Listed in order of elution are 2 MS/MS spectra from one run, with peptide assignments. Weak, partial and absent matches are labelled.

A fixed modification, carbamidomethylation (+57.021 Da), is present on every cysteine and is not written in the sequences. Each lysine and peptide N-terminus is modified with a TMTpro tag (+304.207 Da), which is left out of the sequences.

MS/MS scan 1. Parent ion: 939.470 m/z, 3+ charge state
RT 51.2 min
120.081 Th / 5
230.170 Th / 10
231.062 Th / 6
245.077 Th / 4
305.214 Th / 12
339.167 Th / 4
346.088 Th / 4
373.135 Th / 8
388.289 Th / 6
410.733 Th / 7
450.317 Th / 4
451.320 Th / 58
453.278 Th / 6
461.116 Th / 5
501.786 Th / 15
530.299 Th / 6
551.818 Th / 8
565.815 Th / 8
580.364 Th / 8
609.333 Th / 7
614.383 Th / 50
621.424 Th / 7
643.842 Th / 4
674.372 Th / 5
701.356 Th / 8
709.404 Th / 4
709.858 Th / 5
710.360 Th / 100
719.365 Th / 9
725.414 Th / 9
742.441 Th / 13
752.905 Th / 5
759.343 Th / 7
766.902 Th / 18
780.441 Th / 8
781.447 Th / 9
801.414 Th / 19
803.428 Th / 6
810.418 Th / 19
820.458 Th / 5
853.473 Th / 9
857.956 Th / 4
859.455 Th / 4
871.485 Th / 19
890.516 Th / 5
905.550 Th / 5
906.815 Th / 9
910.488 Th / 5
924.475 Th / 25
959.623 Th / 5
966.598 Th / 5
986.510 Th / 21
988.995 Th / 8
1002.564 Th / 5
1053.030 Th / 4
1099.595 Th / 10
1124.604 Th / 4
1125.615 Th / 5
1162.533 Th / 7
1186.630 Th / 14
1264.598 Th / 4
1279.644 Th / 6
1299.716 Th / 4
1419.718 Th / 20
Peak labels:
* 451.32 = y(1)
* 614.38 = y(2)
* 742.44 = y(3)
* 871.49 = y(4)
* 986.51 = y(5)
* 1099.60 = y(6)
* 1186.63 = y(7)
* 1299.72 = y(8)
* 820.46 = b(5)
* 410.73 = b(5)^2+
* 759.34 = b(12)^2+
* 725.41 = y(3)-NH3
* 853.47 = y(4)-H2O
* 803.43 = b(5)-NH3
* 1002.56 = b(7)-H3PO4
* 501.79 = b(7)-H3PO4^2+
* 530.30 = b(8)-H3PO4^2+
* 565.82 = b(9)-H3PO4^2+
* 609.33 = b(10)-H3PO4^2+
* 1419.72 = b(12)-H3PO4
* 710.36 = b(12)-H3PO4^2+
* 766.90 = b(13)-H3PO4^2+
* 810.42 = b(14)-H3PO4^2+
* 924.48 = b(16)-H3PO4^2+
* 989.00 = b(17)-H3PO4^2+
* 1053.03 = b(18)-H3PO4^2+
* 906.82 = prec-H3PO4^3+
* 245.08 = internal DE
* 373.14 = internal DEQ
* 305.21 = cleaved tag
Best match: RTGSNIS[+79.9663]GASSDISLDEQYK - secure

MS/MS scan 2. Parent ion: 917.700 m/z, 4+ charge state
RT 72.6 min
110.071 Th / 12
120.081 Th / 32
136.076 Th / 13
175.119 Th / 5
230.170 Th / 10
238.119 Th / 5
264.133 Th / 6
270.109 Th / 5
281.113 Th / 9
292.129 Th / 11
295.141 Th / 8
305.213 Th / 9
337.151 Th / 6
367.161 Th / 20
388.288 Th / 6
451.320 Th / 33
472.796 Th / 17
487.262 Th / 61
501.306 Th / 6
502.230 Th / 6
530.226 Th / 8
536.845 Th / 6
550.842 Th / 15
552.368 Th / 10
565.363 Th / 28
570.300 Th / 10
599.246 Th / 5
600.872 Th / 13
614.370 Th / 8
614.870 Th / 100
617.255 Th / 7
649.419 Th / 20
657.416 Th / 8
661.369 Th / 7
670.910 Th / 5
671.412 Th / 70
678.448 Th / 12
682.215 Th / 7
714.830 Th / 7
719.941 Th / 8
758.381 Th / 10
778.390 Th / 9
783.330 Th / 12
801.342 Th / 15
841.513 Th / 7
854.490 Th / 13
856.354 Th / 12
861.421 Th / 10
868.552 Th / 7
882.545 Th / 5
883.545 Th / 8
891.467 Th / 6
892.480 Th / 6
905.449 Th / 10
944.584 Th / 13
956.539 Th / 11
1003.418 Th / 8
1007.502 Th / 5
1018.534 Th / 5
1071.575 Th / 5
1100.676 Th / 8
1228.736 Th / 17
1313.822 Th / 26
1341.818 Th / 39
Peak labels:
* 175.12 = y(1)
* 487.26 = y(5)
* 856.35 = y(8)
* 1003.42 = y(9)
* 714.83 = y(14)^2+
* 944.58 = b(6)
* 472.80 = b(6)^2+
* 501.31 = b(7)^2+
* 1100.68 = b(8)
* 550.84 = b(8)^2+
* 1228.74 = b(9)
* 614.87 = b(9)^2+
* 1341.82 = b(10)
* 671.41 = b(10)^2+
* 719.94 = b(11)^2+
* 854.49 = b(14)^2+
* 570.30 = y(6)-H3PO4
* 758.38 = y(8)-H3PO4
* 905.45 = y(9)-H3PO4
* 1018.53 = y(10)-H3PO4
* 1071.58 = b(18)-H3PO4^2+
* 1313.82 = a(10)
* 270.11 = internal PGD
* 367.16 = internal PPGD
* 530.23 = internal PPGDY
* 617.26 = internal PPGDYS
* 120.08 = F immonium
* 136.08 = Y immonium
* 305.21 = cleaved tag
Best match: RVVLGDGVQLPPGDYSTT[+79.9663]PGGTLFSTT[+79.9663]PGGTR - uncertain; alternatively RVVLGDGVQLPPGDYS[+79.9663]TTPGGTLFSTT[+79.9663]PGGTR - outside chance; alternatively RVVLGDGVQLPPGDYST[+79.9663]TPGGTLFSTT[+79.9663]PGGTR - outside chance
Localization is not certain.

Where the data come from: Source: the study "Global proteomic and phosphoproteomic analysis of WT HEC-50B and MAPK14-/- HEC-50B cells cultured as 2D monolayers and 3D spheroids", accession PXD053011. Sampled organism(s): Homo sapiens. The sample: strain: HEC-50B; material: cells; time: 12 days culture; extract: phosphopeptides (Fe-NTA enrichment); mixed conditions: wild type and MAPK14 knockout, 2D monolayer and 3D spheroid; fraction: 1. The digestion used trypsin. Instrument used: Orbitrap Exploris 480. Fragmentation used: HCD.